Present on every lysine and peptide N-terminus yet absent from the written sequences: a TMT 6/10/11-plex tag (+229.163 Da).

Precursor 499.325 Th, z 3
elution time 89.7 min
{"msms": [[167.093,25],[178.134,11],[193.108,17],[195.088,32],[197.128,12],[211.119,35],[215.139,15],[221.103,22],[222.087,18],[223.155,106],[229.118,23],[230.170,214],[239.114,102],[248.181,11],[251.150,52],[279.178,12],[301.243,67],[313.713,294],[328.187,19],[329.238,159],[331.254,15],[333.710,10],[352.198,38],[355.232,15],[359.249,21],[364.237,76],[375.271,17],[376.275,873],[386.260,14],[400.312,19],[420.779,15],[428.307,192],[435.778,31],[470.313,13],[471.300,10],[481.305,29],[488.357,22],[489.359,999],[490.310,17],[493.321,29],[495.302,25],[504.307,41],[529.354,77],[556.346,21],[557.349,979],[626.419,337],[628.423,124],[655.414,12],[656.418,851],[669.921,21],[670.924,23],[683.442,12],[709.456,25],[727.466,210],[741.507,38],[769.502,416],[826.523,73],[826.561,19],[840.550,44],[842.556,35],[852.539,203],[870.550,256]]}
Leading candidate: VVEVLTHIK (confidence 99%)
Chemical formula: C64[13C]8H124N14[15N]2O17 | Calculated monoisotopic mass: 1494.9539 Da | Matched intensity: 94% | Bonds covered: 8 of 8 | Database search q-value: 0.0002 | From protein: Proteasome-associated protein ECM29 homolog (CG8858, Q9V677) | Taxon: Drosophila melanogaster | Measured neutral mass: 1494.953 Da
Annotation:
int. LT-H2O: 197.128
int. TH-CO: 211.119
int. LT: 215.139
int. TH-H2O: 221.103
int. HI-CO: 223.155
int. VE: 229.118
intact tag: 230.170
int. TH: 239.114
int. HI: 251.150
a1: 301.243
y3++: 313.713
int. VEV: 328.187
b1: 329.238
int. LTH: 352.198
y4-H2O++: 355.232
y1-NH3: 359.249
y4++: 364.237
y1: 376.275
a2: 400.312
y5++: 420.779
b2: 428.307
y6++: 470.313
y2: 489.359
precursor-H2O+++: 493.321
b7-H2O++: 495.302
b7++: 504.307
a3: 529.354
b3: 557.349
y3: 626.419
a4: 628.423
b4: 656.418
y4-H2O: 709.456
y4: 727.466
a5: 741.507
b5: 769.502
y5: 840.550
a6: 842.556
b6-H2O: 852.539
b6: 870.550

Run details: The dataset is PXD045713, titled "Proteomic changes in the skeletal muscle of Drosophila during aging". Source organism: Drosophila melanogaster. The protease used was trypsin. Mass spectrometer Orbitrap Fusion, fragmentation HCD.